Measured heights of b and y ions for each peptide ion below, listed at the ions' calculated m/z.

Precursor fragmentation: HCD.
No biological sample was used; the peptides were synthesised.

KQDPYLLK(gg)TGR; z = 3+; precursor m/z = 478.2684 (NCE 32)
-----
1. [575.326] 100 <y4>
2. [688.410] 98 <y5>
3. [333.188] 70 <y3>
4. [632.304] 69 <b5>
5. [745.388] 43 <b6>
6. [801.494] 33 <y6>
7. [372.188] 29 <b3>
8. [344.709] 20 <y5 2+>
9. [469.241] 19 <b4>
10. [858.472] 13 <b7>
11. [232.140] 12 <y2>
12. [175.119] 9 <y1>
13. [531.309] 9 <y8 2+>
14. [288.167] 7 <y4 2+>
15. [964.557] 5 <y7>
16. [373.198] 4 <b6 2+>
17. [401.251] 4 <y6 2+>
18. [1061.610] 3 <y8>
19. [257.161] 2 <b2>
-----

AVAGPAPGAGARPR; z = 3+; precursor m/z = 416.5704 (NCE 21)
-----
1. [539.299] 100 <y12 2+>
2. [503.781] 28 <y11 2+>
3. [475.270] 21 <y10 2+>
4. [171.113] 15 <b2>
5. [391.225] 7 <y8 2+>
6. [242.150] 3 <b3>
7. [299.171] 2 <b4>
8. [426.744] 1 <y9 2+>
9. [781.443] 1 <y8>
-----

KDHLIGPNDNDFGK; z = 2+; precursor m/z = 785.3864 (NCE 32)
-----
1. [963.417] 100 <y9>
2. [1076.501] 52 <y10>
3. [607.356] 46 <b5>
4. [494.272] 37 <b4>
5. [351.203] 30 <y3>
6. [204.134] 28 <y2>
7. [906.395] 26 <y8>
8. [663.826] 20 <y12 2+>
9. [580.273] 17 <y5>
10. [381.188] 16 <b3>
11. [1189.585] 16 <y11>
12. [147.113] 11 <y1>
13. [1219.570] 11 <b11>
14. [244.129] 8 <b2>
15. [695.299] 8 <y6>
16. [610.289] 7 <b11 2+>
17. [721.339] 6 <y13 2+>
18. [990.500] 6 <b9>
19. [1366.639] 6 <b12>
20. [466.230] 4 <y4>
21. [1326.644] 4 <y12>
22. [1423.660] 4 <b13>
23. [712.334] 3 <b13 2+>
24. [809.342] 3 <y7>
25. [1441.671] 3 <y13>
26. [683.823] 2 <b12 2+>
27. [1104.543] 2 <b10>
28. [875.473] 1 <b8>
-----

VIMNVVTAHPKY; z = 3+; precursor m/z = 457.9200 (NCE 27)
-----
1. [580.300] 100 <y10 2+>
2. [213.160] 83 <b2>
3. [815.441] 64 <y7>
4. [716.373] 59 <y6>
5. [407.229] 53 <y3>
6. [514.780] 30 <y9 2+>
7. [914.509] 27 <y8>
8. [544.288] 25 <y4>
9. [458.243] 22 <b4>
10. [408.224] 18 <y7 2+>
11. [636.842] 18 <y11 2+>
12. [182.081] 17 <y1>
13. [1028.552] 16 <y9>
14. [457.758] 15 <y8 2+>
15. [615.325] 13 <y5>
16. [557.312] 8 <b5>
17. [358.690] 5 <y6 2+>
18. [310.176] 3 <y2>
19. [344.200] 3 <b3>
20. [272.648] 2 <y4 2+>
21. [1159.593] 1 <y10>
-----

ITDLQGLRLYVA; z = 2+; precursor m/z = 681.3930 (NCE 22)
-----
1. [587.335] 100 <b10 2+>
2. [636.869] 100 <b11 2+>
3. [189.123] 67 <y2>
4. [791.477] 67 <y7>
5. [1173.663] 67 <b10>
-----

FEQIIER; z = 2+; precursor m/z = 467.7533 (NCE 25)
-----
1. [658.388] 100 <y5>
2. [277.118] 40 <b2>
3. [530.330] 39 <y4>
4. [417.246] 31 <y3>
5. [405.177] 21 <b3>
6. [787.431] 20 <y6>
7. [304.162] 11 <y2>
8. [329.698] 8 <y5 2+>
9. [175.119] 7 <y1>
10. [518.261] 4 <b4>
11. [394.219] 1 <y6 2+>
12. [631.345] 1 <b5>
-----

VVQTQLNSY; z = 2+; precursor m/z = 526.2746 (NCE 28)
-----
1. [182.081] 100 <y1>
2. [269.113] 61 <y2>
3. [199.144] 34 <b2>
4. [327.203] 22 <b3>
5. [556.309] 20 <b5>
6. [669.393] 18 <b6>
7. [870.468] 15 <b8>
8. [428.250] 12 <b4>
9. [383.156] 10 <y3>
10. [783.436] 10 <b7>
11. [496.240] 6 <y4>
12. [853.405] 5 <y7>
13. [624.299] 2 <y5>
-----